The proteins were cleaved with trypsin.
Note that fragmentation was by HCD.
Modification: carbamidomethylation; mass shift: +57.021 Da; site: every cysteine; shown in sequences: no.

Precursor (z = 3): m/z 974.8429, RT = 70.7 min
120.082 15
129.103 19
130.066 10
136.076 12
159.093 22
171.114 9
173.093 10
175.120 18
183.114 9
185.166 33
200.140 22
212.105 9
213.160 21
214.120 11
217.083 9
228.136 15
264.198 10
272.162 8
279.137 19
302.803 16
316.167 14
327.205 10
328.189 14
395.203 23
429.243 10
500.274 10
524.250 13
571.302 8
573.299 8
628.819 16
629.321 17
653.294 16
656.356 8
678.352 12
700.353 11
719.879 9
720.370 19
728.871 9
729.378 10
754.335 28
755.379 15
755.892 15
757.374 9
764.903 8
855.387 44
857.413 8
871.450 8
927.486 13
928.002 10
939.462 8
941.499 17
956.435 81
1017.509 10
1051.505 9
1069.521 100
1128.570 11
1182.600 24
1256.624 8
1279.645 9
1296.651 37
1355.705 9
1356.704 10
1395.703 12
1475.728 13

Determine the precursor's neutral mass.
(m/z − 1.00728) × 3 = 2921.507 Da.

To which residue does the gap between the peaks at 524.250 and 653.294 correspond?
gap=129.044; residue=glutamate (E); residue mass=129.043

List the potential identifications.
{"VLDTAAEKNWQVTAVNILTTTEEGYR": "90%"}

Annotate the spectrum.
136.08 imm. Y, 159.09 imm. W, 171.11 int(AV), 173.09 int(TA), 175.12 y1+, 185.17 a2+, 200.14 int(QV-CO), 213.16 b2+, 214.12 int(VN), 217.08 int(DT), 228.14 int(QV), 272.16 int(VTA), 327.21 int(VNI), 328.19 b3+, 395.20 y3+, 429.24 b4+, 500.27 b5+, 524.25 y4+, 571.30 b6+, 628.82 b11++, 629.32 b11++ M+1, 653.29 y5+, 678.35 b12++, 700.35 b7+, 719.88 b13-H2O++, 720.37 b13-NH3++, 728.87 b13++, 729.38 b13++ M+1, 754.34 y6+, 755.38 b14-H2O++, 755.89 b14-NH3++, 855.39 y7+, 927.49 b17++, 956.44 y8+, 1051.51 y9-H2O+, 1069.52 y9+, 1128.57 b10+, 1182.60 y10+, 1256.62 b11+, 1296.65 y11+, 1355.71 b12+, 1356.70 b12+ M+1, 1395.70 y12+

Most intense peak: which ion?
m/z 1069.521: y9+, the last 9 residues (LTTTEEGYR), charge 1+.

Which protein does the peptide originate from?
Glutamate receptor 1 (Gria1, P23818, Mus musculus), residues 161 to 186 (other genes whose proteins hold it: 1).